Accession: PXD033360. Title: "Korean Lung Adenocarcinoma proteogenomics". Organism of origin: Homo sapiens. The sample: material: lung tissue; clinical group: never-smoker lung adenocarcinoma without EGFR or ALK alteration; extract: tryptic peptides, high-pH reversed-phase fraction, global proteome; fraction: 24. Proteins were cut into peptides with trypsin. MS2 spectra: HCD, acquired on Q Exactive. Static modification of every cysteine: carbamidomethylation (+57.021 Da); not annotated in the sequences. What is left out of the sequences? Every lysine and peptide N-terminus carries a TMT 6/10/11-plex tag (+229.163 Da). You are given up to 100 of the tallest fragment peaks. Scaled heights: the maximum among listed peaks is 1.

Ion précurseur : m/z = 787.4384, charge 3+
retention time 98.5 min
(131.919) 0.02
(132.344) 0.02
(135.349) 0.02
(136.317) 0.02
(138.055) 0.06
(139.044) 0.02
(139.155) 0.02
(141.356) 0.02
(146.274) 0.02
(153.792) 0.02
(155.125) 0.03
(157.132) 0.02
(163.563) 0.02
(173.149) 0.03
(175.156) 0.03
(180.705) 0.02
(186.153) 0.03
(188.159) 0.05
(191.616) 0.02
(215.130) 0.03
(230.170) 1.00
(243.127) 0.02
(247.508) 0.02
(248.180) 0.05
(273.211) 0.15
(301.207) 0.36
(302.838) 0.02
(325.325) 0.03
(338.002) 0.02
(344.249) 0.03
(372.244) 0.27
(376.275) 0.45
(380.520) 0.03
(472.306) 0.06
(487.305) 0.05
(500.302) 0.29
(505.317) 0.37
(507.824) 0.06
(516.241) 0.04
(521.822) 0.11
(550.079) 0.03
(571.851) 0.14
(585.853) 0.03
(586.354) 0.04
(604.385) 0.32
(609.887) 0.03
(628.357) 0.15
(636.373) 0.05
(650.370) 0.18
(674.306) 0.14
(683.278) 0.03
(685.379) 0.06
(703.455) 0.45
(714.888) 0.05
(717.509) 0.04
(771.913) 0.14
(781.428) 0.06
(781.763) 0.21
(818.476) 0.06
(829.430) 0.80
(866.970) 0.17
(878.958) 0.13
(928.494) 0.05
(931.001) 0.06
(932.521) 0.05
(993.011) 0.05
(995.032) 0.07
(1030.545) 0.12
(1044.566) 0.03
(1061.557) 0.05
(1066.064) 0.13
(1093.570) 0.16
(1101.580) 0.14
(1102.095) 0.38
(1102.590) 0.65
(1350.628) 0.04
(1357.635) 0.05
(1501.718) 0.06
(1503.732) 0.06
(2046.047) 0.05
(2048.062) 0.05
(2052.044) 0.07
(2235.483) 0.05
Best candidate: AAQQGKQEENDVVEK
Confidence: 0.99
Could also be: none
PTMs: only the fixed ones | Monoisotopic mass: 2359.2952 Da | Mass error: -0.8 ppm | Matched intensity: 67% | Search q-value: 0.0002 | Observed mass: 2359.293 Da | Residues whose order the peaks leave open: none
Peak identities: 230.170 is cleaved tag; 273.211 is a(1); 301.207 is b(1); 344.249 is a(2); 372.244 is b(2); 376.275 is y(1); 472.306 is a(3); 487.305 is y(2)-H2O; 500.302 is b(3); 505.317 is y(2); 521.822 is b(6)²⁺; 585.853 is b(7)²⁺; 586.354 is b(7)²⁺+i; 604.385 is y(3); 628.357 is b(4); 650.370 is b(8)²⁺; 685.379 is b(5); 703.455 is y(4); 714.888 is b(9)²⁺; 771.913 is b(10)²⁺; 781.428 is p-H2O³⁺; 781.763 is p-NH3³⁺; 818.476 is y(5); 829.430 is b(11)²⁺; 866.970 is y(11)²⁺; 878.958 is b(12)²⁺; 928.494 is b(13)²⁺; 931.001 is y(12)²⁺; 932.521 is y(6); 993.011 is b(14)²⁺; 995.032 is y(13)²⁺; 1030.545 is y(14)²⁺; 1061.557 is y(7)